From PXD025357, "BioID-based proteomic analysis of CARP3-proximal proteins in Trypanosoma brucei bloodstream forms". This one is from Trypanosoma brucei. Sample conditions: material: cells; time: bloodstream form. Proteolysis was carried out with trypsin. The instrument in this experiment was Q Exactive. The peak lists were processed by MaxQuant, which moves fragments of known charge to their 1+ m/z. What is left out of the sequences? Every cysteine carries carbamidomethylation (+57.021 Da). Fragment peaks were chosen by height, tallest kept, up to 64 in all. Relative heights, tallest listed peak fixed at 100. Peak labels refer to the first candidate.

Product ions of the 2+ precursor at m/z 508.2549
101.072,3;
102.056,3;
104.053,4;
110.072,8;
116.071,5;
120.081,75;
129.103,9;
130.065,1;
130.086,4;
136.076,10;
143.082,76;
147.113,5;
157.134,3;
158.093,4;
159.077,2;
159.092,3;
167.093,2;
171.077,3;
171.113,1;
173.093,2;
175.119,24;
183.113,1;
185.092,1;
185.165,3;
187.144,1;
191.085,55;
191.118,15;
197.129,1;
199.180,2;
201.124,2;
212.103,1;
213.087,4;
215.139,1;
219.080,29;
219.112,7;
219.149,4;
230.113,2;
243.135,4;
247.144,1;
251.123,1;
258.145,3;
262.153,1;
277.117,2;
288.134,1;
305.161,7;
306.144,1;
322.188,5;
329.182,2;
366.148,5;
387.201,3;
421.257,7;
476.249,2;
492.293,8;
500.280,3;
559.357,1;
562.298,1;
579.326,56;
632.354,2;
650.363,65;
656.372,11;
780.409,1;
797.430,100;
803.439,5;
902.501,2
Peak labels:
y7: 797.430
imm(F): 120.081
y6: 650.363
y5: 579.326
a2: 191.085
b2: 219.080
y1: 175.119
int FA-CO: 191.118
y4: 492.293
int FA: 219.112
y2-NH3: 305.161
y3: 421.257
b3: 366.148
y2: 322.188
y1-NH3: 158.093
int VF-CO: 219.149
imm(M): 104.053
int SAV: 258.145
int ASA: 230.113
y6-H2O: 632.354
int AS: 159.077
int ASAV: 329.182
int FAS-H2O: 288.134
int FAS: 306.144
int AV: 171.113
y5-NH3: 562.298
y7-NH3: 780.409
int ASA-H2O: 212.103
int VF: 247.144
Candidates:
1. SMFASAVFR (prob. 0.99)
Mods: none | Theoretical neutral mass: 1014.4957 Da | Error: -0.4 ppm | Share of listed intensity explained: 72% | Bond coverage: 7 of 8 | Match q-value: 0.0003 | Protein match: Flagellar attachment zone protein 1 conserved domain-containing protein (TB927.1.4310, Q4GYE7) | Species: Trypanosoma brucei | Residues whose order the peaks leave open: S1-M2